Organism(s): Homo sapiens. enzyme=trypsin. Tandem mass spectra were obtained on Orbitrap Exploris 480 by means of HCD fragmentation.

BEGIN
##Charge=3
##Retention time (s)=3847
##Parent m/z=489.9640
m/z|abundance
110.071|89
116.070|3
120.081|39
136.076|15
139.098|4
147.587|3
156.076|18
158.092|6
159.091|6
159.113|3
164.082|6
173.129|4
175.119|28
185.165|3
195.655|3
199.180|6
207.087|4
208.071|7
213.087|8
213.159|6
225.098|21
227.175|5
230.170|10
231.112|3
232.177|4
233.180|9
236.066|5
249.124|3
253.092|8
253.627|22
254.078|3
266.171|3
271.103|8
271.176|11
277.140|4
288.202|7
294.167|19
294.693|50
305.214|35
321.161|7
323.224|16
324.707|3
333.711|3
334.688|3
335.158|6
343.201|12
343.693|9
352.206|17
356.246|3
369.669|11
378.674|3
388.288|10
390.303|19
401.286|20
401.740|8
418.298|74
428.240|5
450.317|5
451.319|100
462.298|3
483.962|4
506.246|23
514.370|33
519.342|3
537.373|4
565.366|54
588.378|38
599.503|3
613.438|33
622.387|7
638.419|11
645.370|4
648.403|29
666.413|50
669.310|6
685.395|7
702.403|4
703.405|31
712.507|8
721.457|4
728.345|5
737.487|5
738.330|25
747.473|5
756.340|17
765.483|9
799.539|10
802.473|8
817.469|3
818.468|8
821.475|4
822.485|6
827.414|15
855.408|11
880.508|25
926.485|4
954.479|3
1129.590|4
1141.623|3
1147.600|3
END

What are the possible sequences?
[TMTpro]-IFTVN[Deamidated]HK[TMTpro], 99%

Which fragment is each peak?
110.071 [Imm-H]; 120.081 [Imm-F]; 225.098 [int. N[Deamidated]H-CO]; 231.112 [int. FT-H2O]; 249.124 [int. FT]; 253.092 [int. N[Deamidated]H]; 294.693 [y2^2]; 305.214 [whole tag]; 343.693 [y3-NH3^2]; 352.206 [y3^2]; 390.303 [a1]; 401.740 [y4^2]; 418.298 [b1]; 451.319 [y1]; 483.962 [precursor-H2O^3]; 537.373 [a2]; 565.366 [b2]; 588.378 [y2]; 638.419 [a3]; 648.403 [b3-H2O]; 666.413 [b3]; 685.395 [y3-H2O]; 703.405 [y3]; 737.487 [a4]; 747.473 [b4-H2O]; 765.483 [b4]; 802.473 [y4]; 880.508 [b5]

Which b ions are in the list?
b1, b2, b3, b4 and b5.

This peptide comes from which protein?
Complement C3 (C3, P01024), residues 149 to 155.